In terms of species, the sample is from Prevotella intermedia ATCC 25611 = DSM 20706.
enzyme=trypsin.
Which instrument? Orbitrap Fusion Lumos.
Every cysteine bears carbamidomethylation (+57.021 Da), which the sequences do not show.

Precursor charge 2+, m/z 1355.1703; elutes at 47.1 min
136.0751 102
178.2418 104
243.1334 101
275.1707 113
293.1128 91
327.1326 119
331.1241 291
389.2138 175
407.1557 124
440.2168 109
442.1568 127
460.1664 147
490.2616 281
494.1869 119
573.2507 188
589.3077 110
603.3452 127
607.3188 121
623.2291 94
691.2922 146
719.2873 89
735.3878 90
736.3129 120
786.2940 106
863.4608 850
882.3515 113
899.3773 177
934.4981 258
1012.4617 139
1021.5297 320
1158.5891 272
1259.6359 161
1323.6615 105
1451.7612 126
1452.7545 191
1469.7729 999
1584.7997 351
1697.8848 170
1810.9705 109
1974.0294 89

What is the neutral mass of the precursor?
First m/z − 1.00728, then × 2: 2708.326 Da.

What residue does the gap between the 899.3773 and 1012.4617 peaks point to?
The match is leucine or isoleucine (L/I): gap 113.0844, residue mass 113.0841.

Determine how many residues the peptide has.
24 residues in total.

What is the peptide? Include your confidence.
  IESNEYYLIDPLTHSAPYLTNGAK [99%]

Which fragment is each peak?
1469.77 y14 | 863.46 y8 | 1584.80 y15 | 1021.53 y10 | 331.12 ESN internal | 490.26 y5 | 1158.59 y11 | 934.50 y9 | 1452.75 y14-17 | 573.25 b5 | 899.38 b7 | 389.21 y4 | 1697.88 y16 | 1259.64 y12 | 460.17 ESNE internal | 1012.46 b8 | 603.35 y6 | 1451.76 y14-18 | 407.16 NEY internal | 607.32 PLTHSA internal | 736.31 b6 | 494.19 SNEY internal | 327.13 YY internal | 275.17 y3 | 882.35 b7-17 | 1810.97 y17 | 440.22 YYL internal | 136.08 Y immonium | 243.13 b2 | 293.11 EY internal | 735.39 y14^2 | 1974.03 y18 | 719.29 b6-17

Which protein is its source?
Uncharacterized protein (CTI16_07380, A0AAJ3RNI1), residues 92 to 115; number of other genes with the same peptide: 10.

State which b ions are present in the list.
b2, b5, b6, b7 and b8.